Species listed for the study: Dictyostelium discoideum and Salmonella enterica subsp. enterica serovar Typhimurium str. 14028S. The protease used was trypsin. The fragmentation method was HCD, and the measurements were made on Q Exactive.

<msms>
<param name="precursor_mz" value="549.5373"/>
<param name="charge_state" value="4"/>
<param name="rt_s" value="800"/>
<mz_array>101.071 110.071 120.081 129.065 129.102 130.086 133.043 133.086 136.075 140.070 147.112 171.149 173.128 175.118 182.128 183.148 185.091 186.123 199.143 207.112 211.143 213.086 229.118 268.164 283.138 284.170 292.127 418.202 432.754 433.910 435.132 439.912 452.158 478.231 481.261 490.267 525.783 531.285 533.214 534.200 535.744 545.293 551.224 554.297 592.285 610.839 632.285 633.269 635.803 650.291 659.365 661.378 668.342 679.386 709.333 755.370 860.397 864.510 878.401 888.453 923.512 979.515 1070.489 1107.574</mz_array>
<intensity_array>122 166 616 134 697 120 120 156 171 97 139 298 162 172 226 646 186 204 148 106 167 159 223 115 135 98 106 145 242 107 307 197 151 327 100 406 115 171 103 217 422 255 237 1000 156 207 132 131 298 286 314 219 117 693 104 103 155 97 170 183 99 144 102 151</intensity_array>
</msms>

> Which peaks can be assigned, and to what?
147.11 -> y1 | 284.17 -> y2 | 679.39 -> y6 | 864.51 -> y8 | 432.75 -> y8^2 | 979.52 -> y9 | 490.27 -> y9^2 | 525.78 -> y10^2 | 1107.57 -> y11 | 554.30 -> y11^2 | 610.84 -> y12^2 | 659.37 -> y13^2 | 439.91 -> y13^3 | 292.13 -> b2 | 452.16 -> b3 | 551.22 -> b4 | 650.29 -> b5 | 878.40 -> b7 | 129.10 -> y1-H2O | 130.09 -> y1-NH3 | 435.13 -> b3-NH3 | 533.21 -> b4-H2O | 534.20 -> b4-NH3 | 632.29 -> b5-H2O | 633.27 -> b5-NH3 | 860.40 -> b7-H2O | 101.07 -> a1 | 129.07 -> internal GA | 171.15 -> internal VV-CO | 183.15 -> internal PI-CO | 185.09 -> internal DP-CO | 186.12 -> internal GK | 199.14 -> internal VV | 211.14 -> internal PI | 213.09 -> internal DP | 229.12 -> internal LD | 268.16 -> internal PIG | 110.07 -> H immonium | 133.04 -> C(cam) immonium | 136.08 -> Y immonium

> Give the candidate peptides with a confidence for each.
QYC(cam)VVLDPIGAN(deam)GKPQLGHK
Estimated confidence: almost certain, 99%
Lower-ranked matches: n/a

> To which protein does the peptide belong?
Major vault protein alpha (mvpA, P34118, Dictyostelium discoideum), residues 280 to 299.

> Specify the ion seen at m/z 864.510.
Ion: y8. m/z: 864.510. Corresponds to the last 8 residues (GKPQLGHK), charge 1+.

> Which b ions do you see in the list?
b2, b3, b4, b5 and b7.